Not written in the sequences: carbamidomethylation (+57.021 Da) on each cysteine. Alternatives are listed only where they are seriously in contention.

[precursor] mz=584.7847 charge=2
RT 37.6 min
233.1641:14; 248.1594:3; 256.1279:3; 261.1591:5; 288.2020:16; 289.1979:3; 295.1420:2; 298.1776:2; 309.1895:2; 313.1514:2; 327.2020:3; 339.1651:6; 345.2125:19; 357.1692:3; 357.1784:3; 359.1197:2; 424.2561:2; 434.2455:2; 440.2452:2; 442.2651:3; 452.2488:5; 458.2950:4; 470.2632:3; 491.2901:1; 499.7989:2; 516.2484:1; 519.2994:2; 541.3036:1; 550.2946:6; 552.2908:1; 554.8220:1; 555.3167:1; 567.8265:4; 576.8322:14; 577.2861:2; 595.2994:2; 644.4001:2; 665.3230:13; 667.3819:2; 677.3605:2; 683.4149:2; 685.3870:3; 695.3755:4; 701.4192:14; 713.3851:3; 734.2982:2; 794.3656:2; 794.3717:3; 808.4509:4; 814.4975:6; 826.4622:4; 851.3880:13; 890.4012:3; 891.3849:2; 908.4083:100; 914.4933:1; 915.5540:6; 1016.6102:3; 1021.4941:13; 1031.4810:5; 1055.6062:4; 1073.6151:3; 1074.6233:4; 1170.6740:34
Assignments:
288.2020	y2
550.2946	y4
665.3230	y5
794.3656	y6
851.3880	y7
908.4083	y8
1021.4941	y9
261.1591	b2
890.4012	y8-H2O
891.3849	y8-NH3
233.1641	a2
357.1784	int. LGGE
359.1197	int. GGED
Ranked matches:
  FLGGEDFDLR [secure, 99%]
Mods: none
Molecular formula: C53H77N13O17
Monoisotopic mass: 1167.5560 Da
Share of listed intensity explained: 48%
Backbone bonds with an ion: 7 of 9
Taxon: Caulobacter vibrioides
Cleavage: one end was not made by the enzyme

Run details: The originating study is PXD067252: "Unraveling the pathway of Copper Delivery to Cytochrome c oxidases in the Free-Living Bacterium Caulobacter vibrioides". Source species: Caulobacter vibrioides NA1000. Sample conditions: strain: NA1000; material: whole cells. The protein sample was treated with trypsin for digestion. The instrument in this experiment was timsTOF Pro.